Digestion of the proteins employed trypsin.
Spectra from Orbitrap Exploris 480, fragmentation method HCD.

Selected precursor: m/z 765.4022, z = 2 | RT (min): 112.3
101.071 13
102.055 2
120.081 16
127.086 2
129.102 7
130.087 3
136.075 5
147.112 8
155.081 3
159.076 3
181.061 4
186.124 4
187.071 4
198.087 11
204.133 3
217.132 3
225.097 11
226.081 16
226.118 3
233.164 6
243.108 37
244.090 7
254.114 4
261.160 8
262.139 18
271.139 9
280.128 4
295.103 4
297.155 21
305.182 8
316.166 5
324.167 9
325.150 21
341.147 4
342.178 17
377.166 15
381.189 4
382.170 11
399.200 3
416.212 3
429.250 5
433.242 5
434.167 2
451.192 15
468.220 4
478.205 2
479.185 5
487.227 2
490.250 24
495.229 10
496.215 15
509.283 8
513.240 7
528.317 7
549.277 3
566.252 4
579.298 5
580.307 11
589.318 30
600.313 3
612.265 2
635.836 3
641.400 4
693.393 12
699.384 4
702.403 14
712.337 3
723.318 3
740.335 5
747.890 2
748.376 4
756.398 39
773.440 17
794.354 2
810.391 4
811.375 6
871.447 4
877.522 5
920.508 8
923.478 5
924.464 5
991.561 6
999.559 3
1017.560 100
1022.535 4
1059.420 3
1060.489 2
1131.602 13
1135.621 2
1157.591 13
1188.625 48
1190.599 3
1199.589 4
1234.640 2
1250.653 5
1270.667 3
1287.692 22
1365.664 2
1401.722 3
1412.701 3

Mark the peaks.
a1 at 101.071, imm. F at 120.081, y1-H2O at 129.102, y1-NH3 at 130.087, y1 at 147.112, b2-H2O at 225.097, b2-NH3 at 226.081, b2 at 243.108, y2 at 262.139, int NVG at 271.139, int PFA at 316.166, b3-H2O at 324.167, b3-NH3 at 325.150, b3 at 342.178, y3 at 377.166, b4-H2O at 381.189, b4-NH3 at 382.170, b4 at 399.200, int PFAI at 429.250, y4 at 490.250, b5-H2O at 495.229, b5-NH3 at 496.215, y9 2+ at 509.283, b5 at 513.240, int PFAIV at 528.317, y5 at 589.318, y12-NH3 2+ at 635.836, int PFAIVL at 641.400, y6 at 702.403, b7-NH3 at 740.335, precursor-H2O 2+ at 756.398, y7 at 773.440, b8-H2O at 810.391, b8-NH3 at 811.375, y8 at 920.508, b9-H2O at 923.478, b9-NH3 at 924.464, y9 at 1017.560, b10-H2O at 1022.535, y10 at 1131.602, b11-H2O at 1135.621, y11 at 1188.625, b12-H2O at 1250.653, y12-NH3 at 1270.667, y12 at 1287.692

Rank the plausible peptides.
QNVGNPFAIVLDDK (confidence 99%)

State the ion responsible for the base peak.
The peak at m/z 1017.560 comes from y9, that is, the last 9 residues (PFAIVLDDK), charge 1+.

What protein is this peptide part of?
Multifunctional fusion protein (secD, Q1MLH9, Rhizobium johnstonii), residues 284 to 297; it is shared, with other genes numbering 2.